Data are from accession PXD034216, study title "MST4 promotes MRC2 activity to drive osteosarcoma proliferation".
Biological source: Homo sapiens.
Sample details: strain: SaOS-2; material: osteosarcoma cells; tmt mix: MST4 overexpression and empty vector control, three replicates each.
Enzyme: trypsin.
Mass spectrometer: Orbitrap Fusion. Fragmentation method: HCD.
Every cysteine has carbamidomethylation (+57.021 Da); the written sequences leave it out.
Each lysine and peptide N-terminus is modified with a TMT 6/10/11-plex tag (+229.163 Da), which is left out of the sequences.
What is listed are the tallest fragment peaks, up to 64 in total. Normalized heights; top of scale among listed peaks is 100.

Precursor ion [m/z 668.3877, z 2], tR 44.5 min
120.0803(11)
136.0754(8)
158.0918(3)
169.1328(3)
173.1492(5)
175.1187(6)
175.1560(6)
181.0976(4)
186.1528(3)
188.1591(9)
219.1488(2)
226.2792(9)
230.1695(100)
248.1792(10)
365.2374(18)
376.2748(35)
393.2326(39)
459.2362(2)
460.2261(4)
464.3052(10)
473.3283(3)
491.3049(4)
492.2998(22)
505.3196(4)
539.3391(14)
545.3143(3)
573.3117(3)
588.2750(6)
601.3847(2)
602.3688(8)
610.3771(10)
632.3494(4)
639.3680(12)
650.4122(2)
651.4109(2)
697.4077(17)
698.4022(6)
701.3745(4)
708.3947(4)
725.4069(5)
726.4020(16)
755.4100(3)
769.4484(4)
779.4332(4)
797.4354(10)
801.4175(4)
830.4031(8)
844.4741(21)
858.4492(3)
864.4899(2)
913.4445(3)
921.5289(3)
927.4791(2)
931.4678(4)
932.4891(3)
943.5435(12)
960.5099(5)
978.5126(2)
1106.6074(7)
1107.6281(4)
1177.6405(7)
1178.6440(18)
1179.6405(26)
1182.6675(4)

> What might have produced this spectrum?
YVFSAYK
How sure: almost certain, 99%

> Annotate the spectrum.
120.0803: imm F, 136.0754: imm Y, 230.1695: tag ion, 365.2374: a1+, 376.2748: y1+, 393.2326: b1+, 464.3052: a2+, 492.2998: b2+, 539.3391: y2+, 610.3771: y3+, 639.3680: b3+, 697.4077: y4+, 698.4022: a4+, 708.3947: b4-H2O+, 726.4020: b4+, 769.4484: a5+, 779.4332: b5-H2O+, 797.4354: b5+, 844.4741: y5+, 943.5435: y6+, 960.5099: b6+

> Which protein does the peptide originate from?
Polynucleotide 5'-hydroxyl-kinase NOL9 (NOL9, Q5SY16), residues 392 to 398.

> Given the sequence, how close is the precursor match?
The m/z should be 668.3893 in theory, so the error is -2.4 ppm.